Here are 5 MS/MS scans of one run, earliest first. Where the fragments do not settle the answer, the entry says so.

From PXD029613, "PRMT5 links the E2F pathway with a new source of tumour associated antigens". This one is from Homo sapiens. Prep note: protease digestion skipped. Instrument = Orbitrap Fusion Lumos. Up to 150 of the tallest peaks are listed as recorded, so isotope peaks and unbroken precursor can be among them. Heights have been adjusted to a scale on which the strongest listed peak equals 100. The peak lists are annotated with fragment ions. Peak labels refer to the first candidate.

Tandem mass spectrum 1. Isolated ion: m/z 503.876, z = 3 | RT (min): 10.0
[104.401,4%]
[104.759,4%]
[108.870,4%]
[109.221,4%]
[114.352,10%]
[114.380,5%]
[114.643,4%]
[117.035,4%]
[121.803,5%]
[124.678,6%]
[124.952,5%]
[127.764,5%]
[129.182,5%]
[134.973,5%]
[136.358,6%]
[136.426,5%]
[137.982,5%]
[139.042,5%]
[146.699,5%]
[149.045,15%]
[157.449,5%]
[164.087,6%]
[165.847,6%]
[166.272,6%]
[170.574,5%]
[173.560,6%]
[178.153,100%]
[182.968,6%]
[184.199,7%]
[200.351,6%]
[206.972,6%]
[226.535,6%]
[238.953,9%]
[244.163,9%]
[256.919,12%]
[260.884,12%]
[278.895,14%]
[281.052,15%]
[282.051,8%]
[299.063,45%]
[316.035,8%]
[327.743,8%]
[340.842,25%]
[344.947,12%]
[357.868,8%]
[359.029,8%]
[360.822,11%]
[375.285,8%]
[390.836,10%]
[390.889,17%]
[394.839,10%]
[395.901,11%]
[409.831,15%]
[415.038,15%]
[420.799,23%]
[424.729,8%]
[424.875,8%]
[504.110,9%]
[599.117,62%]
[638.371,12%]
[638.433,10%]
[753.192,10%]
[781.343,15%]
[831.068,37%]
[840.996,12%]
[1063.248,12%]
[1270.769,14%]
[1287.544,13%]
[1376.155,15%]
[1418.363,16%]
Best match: no reliable match
Measured neutral mass: 1508.606 Da

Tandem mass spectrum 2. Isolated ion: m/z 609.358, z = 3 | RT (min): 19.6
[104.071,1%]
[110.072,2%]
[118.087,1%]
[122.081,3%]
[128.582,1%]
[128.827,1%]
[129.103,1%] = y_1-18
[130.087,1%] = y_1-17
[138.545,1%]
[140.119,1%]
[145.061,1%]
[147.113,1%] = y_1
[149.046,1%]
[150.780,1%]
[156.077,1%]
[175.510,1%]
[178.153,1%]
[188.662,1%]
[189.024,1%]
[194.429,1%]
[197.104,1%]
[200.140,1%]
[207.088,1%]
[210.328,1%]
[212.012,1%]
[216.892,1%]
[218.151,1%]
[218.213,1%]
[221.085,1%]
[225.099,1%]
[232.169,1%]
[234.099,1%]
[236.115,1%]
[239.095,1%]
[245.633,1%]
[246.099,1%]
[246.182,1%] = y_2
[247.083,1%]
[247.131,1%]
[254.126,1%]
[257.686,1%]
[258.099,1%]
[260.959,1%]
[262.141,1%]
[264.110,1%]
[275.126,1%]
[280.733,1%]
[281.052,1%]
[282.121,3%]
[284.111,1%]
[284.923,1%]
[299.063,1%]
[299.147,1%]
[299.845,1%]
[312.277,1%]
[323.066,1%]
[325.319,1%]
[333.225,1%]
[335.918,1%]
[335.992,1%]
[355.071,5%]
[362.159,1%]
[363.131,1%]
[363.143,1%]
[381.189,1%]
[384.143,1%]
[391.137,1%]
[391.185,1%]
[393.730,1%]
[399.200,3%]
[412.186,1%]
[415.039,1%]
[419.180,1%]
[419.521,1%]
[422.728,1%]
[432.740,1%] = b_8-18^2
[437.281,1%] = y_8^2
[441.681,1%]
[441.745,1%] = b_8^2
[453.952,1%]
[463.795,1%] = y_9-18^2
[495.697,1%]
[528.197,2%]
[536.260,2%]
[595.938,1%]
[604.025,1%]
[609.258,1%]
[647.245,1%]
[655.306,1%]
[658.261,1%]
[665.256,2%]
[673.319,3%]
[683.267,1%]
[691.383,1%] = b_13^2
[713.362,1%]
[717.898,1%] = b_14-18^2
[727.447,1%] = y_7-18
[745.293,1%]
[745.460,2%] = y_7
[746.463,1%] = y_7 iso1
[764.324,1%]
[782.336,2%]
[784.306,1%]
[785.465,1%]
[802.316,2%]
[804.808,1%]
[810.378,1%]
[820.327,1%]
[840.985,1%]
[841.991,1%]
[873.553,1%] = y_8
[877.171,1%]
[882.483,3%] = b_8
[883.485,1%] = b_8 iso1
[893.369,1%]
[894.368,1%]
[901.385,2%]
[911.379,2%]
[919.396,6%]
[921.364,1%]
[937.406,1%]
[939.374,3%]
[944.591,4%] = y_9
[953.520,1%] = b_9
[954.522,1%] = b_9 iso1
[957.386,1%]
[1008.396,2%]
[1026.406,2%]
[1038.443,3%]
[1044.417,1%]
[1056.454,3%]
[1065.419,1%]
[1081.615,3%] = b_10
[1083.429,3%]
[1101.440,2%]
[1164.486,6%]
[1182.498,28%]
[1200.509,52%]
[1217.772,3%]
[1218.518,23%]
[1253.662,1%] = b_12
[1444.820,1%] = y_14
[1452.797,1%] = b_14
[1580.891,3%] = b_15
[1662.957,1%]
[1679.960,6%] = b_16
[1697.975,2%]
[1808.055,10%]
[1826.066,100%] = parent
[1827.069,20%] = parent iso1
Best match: PKRKAEGDAKGDKAKVK
Probability: 90%
Lower-ranked matches: none close
Protein match: Non-histone chromosomal protein HMG-17 (HMGN2, P05204); Measured neutral mass: 1825.052 Da

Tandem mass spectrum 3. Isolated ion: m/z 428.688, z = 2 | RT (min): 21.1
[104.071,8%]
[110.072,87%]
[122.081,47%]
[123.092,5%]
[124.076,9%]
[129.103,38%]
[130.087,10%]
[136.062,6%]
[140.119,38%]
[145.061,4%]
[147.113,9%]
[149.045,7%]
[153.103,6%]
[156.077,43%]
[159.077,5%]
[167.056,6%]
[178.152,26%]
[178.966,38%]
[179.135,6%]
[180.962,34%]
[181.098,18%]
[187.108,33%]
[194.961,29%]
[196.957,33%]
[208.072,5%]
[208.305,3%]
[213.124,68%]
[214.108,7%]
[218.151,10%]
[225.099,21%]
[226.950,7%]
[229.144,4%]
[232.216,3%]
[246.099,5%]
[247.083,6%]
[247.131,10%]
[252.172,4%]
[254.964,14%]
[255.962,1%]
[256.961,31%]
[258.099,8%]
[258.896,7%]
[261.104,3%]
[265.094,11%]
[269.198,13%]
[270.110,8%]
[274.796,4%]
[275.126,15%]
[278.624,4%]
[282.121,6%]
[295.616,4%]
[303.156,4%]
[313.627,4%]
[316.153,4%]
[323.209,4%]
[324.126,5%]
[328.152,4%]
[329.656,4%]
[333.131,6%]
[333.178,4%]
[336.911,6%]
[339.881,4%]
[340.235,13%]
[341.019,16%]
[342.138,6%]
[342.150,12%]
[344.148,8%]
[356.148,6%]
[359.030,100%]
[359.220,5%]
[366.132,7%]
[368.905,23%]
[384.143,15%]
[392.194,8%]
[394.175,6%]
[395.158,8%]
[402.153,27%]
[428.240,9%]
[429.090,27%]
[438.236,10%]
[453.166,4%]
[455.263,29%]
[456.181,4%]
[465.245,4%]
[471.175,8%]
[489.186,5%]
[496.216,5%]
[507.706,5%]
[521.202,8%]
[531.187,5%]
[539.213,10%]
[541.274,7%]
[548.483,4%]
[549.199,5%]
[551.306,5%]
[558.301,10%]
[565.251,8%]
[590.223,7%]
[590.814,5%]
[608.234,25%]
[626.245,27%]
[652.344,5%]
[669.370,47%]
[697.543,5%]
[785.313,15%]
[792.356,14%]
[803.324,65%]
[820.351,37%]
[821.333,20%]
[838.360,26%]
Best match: unidentified
Measured neutral mass: 855.361 Da

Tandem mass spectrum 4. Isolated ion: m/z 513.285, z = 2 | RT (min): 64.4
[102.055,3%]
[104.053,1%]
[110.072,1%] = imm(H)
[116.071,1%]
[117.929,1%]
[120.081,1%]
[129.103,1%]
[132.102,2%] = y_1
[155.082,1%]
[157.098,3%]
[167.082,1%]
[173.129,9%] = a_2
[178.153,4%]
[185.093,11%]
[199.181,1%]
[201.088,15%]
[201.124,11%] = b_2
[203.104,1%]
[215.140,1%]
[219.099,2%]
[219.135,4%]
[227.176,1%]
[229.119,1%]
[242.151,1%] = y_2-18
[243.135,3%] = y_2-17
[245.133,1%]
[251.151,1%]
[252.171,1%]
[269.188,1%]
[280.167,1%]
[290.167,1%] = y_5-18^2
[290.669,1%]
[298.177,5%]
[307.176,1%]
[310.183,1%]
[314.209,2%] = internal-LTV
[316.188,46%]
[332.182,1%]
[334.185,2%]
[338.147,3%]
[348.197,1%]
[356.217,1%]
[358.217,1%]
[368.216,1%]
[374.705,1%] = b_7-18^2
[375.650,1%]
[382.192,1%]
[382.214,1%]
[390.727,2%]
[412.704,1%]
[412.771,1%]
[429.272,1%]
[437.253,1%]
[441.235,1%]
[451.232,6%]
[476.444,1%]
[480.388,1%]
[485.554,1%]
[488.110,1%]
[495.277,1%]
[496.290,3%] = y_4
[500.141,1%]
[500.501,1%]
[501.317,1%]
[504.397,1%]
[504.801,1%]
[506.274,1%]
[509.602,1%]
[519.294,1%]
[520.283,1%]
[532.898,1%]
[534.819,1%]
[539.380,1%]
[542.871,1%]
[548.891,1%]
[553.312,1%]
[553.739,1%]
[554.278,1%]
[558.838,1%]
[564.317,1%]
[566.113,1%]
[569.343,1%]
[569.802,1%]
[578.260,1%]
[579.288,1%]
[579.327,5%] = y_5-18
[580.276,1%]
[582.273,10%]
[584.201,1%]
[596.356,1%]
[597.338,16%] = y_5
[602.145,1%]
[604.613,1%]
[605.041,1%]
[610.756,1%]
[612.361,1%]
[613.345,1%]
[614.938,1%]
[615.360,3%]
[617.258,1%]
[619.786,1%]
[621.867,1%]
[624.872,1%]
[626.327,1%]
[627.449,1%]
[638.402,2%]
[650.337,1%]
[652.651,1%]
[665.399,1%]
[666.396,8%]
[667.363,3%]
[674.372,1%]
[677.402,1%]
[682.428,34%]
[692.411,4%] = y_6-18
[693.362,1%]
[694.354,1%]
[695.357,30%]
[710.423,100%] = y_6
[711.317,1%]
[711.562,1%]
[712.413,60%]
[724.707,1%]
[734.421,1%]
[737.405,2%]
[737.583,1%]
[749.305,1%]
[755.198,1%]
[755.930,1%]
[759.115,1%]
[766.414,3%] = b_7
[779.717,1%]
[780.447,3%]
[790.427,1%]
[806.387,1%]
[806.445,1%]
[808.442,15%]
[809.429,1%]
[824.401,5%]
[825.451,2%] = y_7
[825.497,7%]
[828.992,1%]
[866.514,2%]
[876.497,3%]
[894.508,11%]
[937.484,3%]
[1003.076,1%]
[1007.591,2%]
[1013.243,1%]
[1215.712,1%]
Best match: TVDLTVHQI
Probability: 75%
Lower-ranked matches: TVDLTVHQL 20%
The I/L forms fit the peaks equally well.
Measured neutral mass: 1024.555 Da

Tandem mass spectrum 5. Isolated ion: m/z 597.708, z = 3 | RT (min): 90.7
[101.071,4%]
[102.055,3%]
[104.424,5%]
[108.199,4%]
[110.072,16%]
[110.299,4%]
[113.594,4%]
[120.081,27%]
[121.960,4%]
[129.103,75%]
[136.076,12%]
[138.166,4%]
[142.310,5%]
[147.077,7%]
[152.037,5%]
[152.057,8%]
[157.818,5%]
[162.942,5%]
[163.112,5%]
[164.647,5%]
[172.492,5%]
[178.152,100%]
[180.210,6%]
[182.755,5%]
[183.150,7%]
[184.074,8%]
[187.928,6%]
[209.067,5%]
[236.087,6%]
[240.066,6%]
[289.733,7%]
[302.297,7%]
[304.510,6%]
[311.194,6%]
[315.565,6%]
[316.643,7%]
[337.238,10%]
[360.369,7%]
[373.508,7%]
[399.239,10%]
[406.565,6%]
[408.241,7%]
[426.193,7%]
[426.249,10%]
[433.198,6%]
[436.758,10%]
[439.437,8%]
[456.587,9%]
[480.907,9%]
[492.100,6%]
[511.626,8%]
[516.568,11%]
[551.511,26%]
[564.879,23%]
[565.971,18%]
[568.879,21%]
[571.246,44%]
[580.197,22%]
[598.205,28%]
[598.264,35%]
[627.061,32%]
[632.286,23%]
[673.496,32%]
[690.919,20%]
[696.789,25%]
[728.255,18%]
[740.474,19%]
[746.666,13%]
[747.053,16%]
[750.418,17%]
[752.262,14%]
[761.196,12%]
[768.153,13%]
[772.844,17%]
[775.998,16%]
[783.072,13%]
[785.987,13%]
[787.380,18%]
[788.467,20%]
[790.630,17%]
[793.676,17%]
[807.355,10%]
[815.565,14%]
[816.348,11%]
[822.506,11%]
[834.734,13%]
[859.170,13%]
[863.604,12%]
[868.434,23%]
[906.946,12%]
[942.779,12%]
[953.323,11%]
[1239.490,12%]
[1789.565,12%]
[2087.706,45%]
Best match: not identified
Measured neutral mass: 1790.102 Da